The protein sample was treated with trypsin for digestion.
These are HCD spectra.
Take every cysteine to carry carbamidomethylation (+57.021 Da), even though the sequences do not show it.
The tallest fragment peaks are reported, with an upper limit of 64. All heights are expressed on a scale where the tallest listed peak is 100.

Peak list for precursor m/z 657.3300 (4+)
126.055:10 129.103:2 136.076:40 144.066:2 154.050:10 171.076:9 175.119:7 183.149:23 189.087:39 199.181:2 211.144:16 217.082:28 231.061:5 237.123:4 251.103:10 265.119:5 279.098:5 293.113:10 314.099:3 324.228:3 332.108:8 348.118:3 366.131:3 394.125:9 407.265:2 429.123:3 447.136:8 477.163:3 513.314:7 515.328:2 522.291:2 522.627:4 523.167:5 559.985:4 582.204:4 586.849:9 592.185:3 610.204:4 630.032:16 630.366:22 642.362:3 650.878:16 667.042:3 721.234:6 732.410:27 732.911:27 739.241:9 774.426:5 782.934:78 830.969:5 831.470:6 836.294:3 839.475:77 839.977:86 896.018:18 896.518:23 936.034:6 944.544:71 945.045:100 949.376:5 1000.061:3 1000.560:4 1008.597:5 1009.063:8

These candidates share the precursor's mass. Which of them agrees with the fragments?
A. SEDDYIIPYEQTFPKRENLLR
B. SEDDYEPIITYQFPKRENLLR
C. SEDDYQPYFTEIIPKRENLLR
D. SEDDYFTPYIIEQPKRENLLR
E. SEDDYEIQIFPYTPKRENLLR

The answer is B.

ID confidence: 90%
Peak labels: 175.12 (y1) | 515.33 (y4) | 513.31 (y8^2) | 586.85 (y9^2) | 650.88 (y10^2) | 732.41 (y11^2) | 782.93 (y12^2) | 522.29 (y12^3) | 839.48 (y13^2) | 559.99 (y13^3) | 896.02 (y14^2) | 944.54 (y15^2) | 630.03 (y15^3) | 1009.06 (y16^2) | 217.08 (b2) | 332.11 (b3) | 447.14 (b4) | 610.20 (b5) | 739.24 (b6) | 836.29 (b7) | 949.38 (b8) | 1008.60 (y8-17) | 642.36 (y10-17^2) | 774.43 (y12-17^2) | 830.97 (y13-17^2) | 936.03 (y15-17^2) | 1000.06 (y16-18^2) | 1000.56 (y16-17^2) | 314.10 (b3-18) | 429.12 (b4-18) | 592.19 (b5-18) | 721.23 (b6-18) | 189.09 (a2) | 582.20 (a5) | 183.15 (int. PI-28) | 211.14 (int. PI) | 231.06 (int. DD) | 237.12 (int. TY-28) | 251.10 (int. DY-28) | 265.12 (int. TY) | 279.10 (int. DY) | 293.11 (int. YE) | 324.23 (int. PII) | 394.13 (int. DDY) | 523.17 (int. EDDY) | 136.08 (imm Y) | 522.63 (y12^3 iso1) | 630.37 (y15^3 iso1) | 732.91 (y11^2 iso1) | 831.47 (y13-17^2 iso1) | 839.98 (y13^2 iso1) | 896.52 (y14^2 iso1) | 945.05 (y15^2 iso1)